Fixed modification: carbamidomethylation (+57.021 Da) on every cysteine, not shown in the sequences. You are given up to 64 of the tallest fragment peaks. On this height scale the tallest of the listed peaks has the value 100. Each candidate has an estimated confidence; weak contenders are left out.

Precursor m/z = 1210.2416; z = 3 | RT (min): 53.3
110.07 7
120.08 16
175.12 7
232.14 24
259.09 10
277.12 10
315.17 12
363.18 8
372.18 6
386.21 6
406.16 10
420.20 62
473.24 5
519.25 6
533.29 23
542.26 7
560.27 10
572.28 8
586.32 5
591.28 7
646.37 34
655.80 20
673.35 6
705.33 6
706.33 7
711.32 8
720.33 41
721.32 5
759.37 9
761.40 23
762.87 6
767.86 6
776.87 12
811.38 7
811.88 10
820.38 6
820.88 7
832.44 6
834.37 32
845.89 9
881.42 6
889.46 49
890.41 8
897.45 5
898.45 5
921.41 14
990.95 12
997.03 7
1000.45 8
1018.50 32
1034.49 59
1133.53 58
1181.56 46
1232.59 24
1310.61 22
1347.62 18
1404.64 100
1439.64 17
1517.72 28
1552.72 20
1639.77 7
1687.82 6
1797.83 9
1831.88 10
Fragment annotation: 120.08 imm F, 175.12 y(1), 232.14 y(2), 259.09 internal EE, 277.12 internal FE, 315.17 internal GSGL, 363.18 y(3), 372.18 internal EEL, 406.16 internal FEE, 420.20 y(4), 519.25 internal LFEE, 533.29 y(5), 591.28 b(10)^2, 646.37 y(6), 655.80 b(11)^2, 705.33 b(6), 711.32 b(12)-H2O^2, 720.33 b(12)^2, 759.37 y(15)^2, 761.40 y(7), 767.86 b(13)-H2O^2, 776.87 b(13)^2, 811.38 b(14)-H2O^2, 811.88 b(14)-H2O^2+i, 820.38 b(14)^2, 820.88 b(14)^2+i, 832.44 y(8), 834.37 b(7), 889.46 y(9), 890.41 b(16)-H2O^2, 921.41 b(8), 990.95 b(19)-H2O^2, 1018.50 y(10), 1034.49 b(9), 1133.53 y(11), 1181.56 b(10), 1232.59 y(12), 1310.61 b(11), 1347.62 y(13), 1404.64 y(14), 1439.64 b(12), 1517.72 y(15), 1552.72 b(13), 1639.77 b(14), 1797.83 b(16), 1831.88 y(19)
Best candidate: AFDRNTESLFEELSSAGSGLIGDVDEGADLLGMGR
Estimated probability: 99%
PTMs: none
Molecular formula: C153H242N42O58S
Theoretical neutral mass: 3627.6999 Da
Bond coverage: 25 of 34
From protein: C-Jun-amino-terminal kinase-interacting protein 4 (SPAG9, O60271)
Observed mass: 3627.703 Da
Order not shown by the fragments: A1-T6, S15-A16, G17-L20

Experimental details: Sample origin: Homo sapiens. Protease: trypsin. Precursor fragmentation: HCD.